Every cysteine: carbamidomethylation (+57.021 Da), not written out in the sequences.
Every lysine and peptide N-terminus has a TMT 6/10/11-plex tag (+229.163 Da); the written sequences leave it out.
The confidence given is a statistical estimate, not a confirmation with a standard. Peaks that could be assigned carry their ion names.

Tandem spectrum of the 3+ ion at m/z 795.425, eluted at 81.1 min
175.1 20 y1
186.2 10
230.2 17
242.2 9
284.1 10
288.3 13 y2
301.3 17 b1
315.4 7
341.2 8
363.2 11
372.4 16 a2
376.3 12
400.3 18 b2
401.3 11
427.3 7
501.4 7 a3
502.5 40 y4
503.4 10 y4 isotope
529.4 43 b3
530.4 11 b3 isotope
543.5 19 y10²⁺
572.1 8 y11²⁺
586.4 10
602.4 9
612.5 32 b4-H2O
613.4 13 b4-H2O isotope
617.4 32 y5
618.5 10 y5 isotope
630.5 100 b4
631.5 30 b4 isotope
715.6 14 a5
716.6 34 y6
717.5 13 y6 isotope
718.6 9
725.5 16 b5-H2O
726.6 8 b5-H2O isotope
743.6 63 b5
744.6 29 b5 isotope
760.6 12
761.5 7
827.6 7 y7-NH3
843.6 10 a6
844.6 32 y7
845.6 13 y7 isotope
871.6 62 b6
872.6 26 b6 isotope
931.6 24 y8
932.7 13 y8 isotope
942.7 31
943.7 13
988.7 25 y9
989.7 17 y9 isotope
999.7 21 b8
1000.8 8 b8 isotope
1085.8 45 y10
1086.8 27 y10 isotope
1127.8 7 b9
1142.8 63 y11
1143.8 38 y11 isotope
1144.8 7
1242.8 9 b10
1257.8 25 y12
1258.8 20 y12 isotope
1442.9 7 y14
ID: AVETLQAGQDGPGSQVDTLLR (0.99)
Chemical formula: C98[13C]4H171N28[15N]O36 | Monoisotopic mass: 2383.2546 Da | Intensity explained: 85% | Bond coverage: 19 of 20 | Protein match: FLYWCH-type zinc finger-containing protein 1 (FLYWCH1, Q4VC44)

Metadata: Organism of origin: Homo sapiens. Proteins were proteolysed with trypsin. Run on Orbitrap Fusion, fragmented with HCD. Fragment m/z values are accurate only to about 0.5.